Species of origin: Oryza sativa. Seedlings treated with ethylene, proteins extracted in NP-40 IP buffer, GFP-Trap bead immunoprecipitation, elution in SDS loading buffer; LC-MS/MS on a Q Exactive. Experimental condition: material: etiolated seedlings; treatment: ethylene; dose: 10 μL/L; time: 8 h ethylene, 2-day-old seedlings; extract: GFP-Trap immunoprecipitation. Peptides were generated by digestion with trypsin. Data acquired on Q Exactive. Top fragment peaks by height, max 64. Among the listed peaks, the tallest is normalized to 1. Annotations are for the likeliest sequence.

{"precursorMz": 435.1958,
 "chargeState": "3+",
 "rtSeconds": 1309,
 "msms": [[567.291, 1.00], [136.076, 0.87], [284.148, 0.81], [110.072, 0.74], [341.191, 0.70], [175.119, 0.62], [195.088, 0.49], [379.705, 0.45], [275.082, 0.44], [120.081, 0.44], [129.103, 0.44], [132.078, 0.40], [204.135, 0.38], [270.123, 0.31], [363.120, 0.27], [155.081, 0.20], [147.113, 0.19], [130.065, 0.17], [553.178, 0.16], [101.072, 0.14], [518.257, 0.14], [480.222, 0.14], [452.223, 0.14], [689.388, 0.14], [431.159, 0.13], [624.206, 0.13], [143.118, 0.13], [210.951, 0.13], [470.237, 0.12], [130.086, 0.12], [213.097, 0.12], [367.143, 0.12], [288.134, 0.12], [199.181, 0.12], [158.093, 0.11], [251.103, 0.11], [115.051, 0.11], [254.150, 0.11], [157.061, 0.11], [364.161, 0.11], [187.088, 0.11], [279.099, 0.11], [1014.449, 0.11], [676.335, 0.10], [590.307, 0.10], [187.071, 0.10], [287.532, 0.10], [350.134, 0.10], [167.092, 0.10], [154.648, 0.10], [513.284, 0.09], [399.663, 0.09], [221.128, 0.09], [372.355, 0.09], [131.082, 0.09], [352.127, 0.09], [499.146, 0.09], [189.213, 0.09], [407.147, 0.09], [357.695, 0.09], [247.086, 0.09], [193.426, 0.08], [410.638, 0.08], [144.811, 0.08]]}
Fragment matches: 147.113 y1 | 204.135 y2 | 341.191 y3 | 470.237 y4 | 567.291 y5 | 284.148 y5++ | 275.082 b2 | 553.178 b4 | 624.206 b5 | 129.103 y1-H2O | 130.086 y1-NH3 | 452.223 y4-H2O | 247.086 a2 | 167.092 internal-HG-CO | 187.071 internal-DA | 195.088 internal-HG | 251.103 internal-YD-CO | 279.099 internal-YD | 350.134 internal-YDA | 364.161 internal-PEH | 110.072 imm(H) | 136.076 imm(Y)
Best candidate: NC(+57.02)YDALPEHGK (confidence 99%)
PTMs: carbamidomethylation on C2
Monoisotopic mass: 1302.5663 Da
Precursor error: -0.5 ppm
Backbone bonds with an ion: 8 of 10